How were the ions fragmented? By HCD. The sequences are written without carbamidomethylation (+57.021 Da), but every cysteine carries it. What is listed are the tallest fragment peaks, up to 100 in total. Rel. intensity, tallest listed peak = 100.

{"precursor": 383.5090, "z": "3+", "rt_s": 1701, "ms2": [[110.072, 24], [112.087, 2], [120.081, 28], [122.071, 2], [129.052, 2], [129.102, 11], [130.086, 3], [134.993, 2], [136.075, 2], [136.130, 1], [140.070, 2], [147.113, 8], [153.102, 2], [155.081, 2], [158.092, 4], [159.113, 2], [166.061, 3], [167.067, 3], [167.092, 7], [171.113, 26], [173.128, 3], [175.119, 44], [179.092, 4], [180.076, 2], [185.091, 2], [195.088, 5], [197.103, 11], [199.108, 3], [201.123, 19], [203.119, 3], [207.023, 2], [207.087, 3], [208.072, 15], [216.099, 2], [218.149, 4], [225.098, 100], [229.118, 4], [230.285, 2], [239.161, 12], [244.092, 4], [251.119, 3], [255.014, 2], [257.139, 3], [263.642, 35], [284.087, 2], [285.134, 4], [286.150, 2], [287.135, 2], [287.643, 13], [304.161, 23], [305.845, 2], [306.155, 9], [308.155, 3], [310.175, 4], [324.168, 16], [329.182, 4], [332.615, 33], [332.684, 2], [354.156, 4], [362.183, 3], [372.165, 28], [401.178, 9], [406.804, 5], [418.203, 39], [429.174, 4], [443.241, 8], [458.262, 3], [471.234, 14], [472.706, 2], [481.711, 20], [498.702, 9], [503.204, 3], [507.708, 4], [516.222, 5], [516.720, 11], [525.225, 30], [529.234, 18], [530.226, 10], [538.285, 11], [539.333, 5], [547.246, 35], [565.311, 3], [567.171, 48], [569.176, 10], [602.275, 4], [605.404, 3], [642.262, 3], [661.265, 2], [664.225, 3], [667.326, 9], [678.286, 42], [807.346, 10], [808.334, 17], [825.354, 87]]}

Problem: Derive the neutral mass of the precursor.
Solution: It is 1147.505 Da, since (m/z − 1.00728) × 3 gives that value.

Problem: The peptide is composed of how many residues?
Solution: Peptide length = 9 residues.

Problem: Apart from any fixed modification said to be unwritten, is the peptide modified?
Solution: Nope.

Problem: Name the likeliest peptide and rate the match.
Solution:
1) VSHFMENER, confident

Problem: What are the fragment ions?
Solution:
| m/z | ion |
|---|---|
| 110.072 | Imm-H |
| 112.087 | Imm-R-NH3 |
| 120.081 | Imm-F |
| 158.092 | y1-NH3+ |
| 159.113 | a2+ |
| 175.119 | y1+ |
| 197.103 | int(SH-CO) |
| 207.087 | int(SH-H2O) |
| 216.099 | int(EN-CO) |
| 225.098 | int(SH) |
| 244.092 | int(EN) |
| 257.139 | int(HF-CO) |
| 285.134 | int(HF) |
| 286.150 | y2-H2O+ |
| 287.135 | y2-NH3+ |
| 304.161 | y2+ |
| 306.155 | b3-H2O+ |
| 324.168 | b3+ |
| 354.156 | int(SHF-H2O) |
| 372.165 | int(SHF) |
| 401.178 | y3-NH3+ |
| 418.203 | y3+ |
| 443.241 | a4+ |
| 471.234 | b4+ |
| 472.706 | y7-H2O++ |
| 481.711 | y7++ |
| 503.204 | int(SHFM) |
| 516.222 | y8-H2O++ |
| 525.225 | y8++ |
| 529.234 | y4-H2O+ |
| 547.246 | y4+ |
| 602.275 | b5+ |
| 661.265 | y5-NH3+ |
| 678.286 | y5+ |
| 807.346 | y6-H2O+ |
| 808.334 | y6-NH3+ |
| 825.354 | y6+ |